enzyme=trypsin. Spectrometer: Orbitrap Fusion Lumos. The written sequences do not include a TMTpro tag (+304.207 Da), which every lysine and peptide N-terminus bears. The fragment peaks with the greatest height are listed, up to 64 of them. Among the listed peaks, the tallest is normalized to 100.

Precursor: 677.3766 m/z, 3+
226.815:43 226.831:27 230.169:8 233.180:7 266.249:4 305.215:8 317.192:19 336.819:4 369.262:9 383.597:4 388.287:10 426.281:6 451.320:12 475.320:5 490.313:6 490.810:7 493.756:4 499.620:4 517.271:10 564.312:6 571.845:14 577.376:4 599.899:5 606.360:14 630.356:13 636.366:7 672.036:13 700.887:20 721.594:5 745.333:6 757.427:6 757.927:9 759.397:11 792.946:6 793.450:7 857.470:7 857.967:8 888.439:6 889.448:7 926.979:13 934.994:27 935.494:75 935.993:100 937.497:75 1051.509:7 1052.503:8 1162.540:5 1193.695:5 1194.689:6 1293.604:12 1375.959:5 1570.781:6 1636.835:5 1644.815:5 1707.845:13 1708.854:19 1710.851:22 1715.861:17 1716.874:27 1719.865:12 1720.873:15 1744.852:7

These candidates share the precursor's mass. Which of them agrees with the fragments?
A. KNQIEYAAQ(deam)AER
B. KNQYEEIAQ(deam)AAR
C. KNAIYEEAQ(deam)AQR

B = KNQYEEIAQ(deam)AAR. The counts of b and y ions that match are 5 for A, 16 for B and 3 for C.

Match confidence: very high
Peak assignments: cleaved tag 305.215 | y3+ 317.192 | b1++ 369.262 | b2++ 426.281 | b3++ 490.313 | y5+ 517.271 | b4++ 571.845 | y6+ 630.356 | b5++ 636.366 | b6++ 700.887 | b7++ 757.427 | b7++ isotope 757.927 | y7+ 759.397 | b8++ 792.946 | b8++ isotope 793.450 | b9++ 857.470 | b9++ isotope 857.967 | y8+ 888.439 | y8+ isotope 889.448 | y9+ 1051.509 | y9+ isotope 1052.503 | y10-NH3+ 1162.540 | y11+ 1293.604